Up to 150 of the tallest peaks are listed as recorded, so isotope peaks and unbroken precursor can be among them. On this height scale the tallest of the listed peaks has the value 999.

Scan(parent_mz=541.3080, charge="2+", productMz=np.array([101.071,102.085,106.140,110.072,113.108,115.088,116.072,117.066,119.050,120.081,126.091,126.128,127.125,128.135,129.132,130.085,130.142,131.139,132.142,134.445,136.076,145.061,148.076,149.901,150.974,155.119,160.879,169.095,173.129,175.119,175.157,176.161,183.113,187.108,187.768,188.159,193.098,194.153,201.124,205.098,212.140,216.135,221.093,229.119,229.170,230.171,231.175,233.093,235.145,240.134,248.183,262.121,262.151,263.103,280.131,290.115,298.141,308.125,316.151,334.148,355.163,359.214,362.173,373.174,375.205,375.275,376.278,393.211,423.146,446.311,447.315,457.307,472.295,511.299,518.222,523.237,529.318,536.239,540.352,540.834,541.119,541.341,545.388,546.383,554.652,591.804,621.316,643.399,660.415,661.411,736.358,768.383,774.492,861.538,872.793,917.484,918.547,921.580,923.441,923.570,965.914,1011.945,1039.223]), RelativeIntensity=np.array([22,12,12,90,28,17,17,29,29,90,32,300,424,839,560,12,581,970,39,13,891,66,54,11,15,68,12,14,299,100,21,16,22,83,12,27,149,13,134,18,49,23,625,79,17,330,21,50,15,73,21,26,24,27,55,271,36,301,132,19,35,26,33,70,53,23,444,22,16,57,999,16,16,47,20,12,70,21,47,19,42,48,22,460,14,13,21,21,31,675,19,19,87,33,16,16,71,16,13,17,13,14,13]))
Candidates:
- YGSLDVAK[TMT6plex] (99%)
Elemental formula: C46[13C]4H81N10[15N]O15; Precursor error: -0.3 ppm; Share of listed intensity explained: 83%; Cleavages seen: 7 of 7; Observed mass: 1080.601 Da
Labelled peaks: 376.278 -> y1+ +K[TMT6plex], 447.315 -> y2+ +A, 546.383 -> y3+ +V, 661.411 -> y4+ +D, 774.492 -> y5+ +L, 918.547 -> y7+ +GS, 221.093 -> b2+ +YG, 308.125 -> b3+ +S, 536.239 -> b5+ +LD, 643.399 -> y4-H2O+, 290.115 -> b3-H2O+, 518.222 -> b5-H2O+, 193.098 -> a2+, 280.131 -> a3+, 117.066 -> int(GS-CO), 145.061 -> int(GS), 173.129 -> int(SL-CO), 183.113 -> int(SL-H2O), 201.124 -> int(SL), 229.119 -> int(LD), 298.141 -> int(SLD-H2O), 316.151 -> int(SLD), 373.174 -> int(GSLD), 136.076 -> imm. Y, 230.171 -> whole tag, 126.128 -> tag reporter, 127.125 -> tag reporter, 128.135 -> tag reporter, 129.132 -> tag reporter, 130.142 -> tag reporter, 131.139 -> tag reporter, 132.142 -> tag reporter 13C, 231.175 -> whole tag 13C

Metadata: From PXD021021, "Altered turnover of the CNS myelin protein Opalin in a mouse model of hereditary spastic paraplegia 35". Source organism: Mus musculus. The sample: material: brain myelin; mixed conditions: wild type and FA2H knockout at 6, 13 and 17 months. Enzyme used for proteolysis: trypsin. Spectrometer: LTQ Orbitrap Velos. Where isotope peaks gave a fragment's charge, it was converted to its singly charged m/z.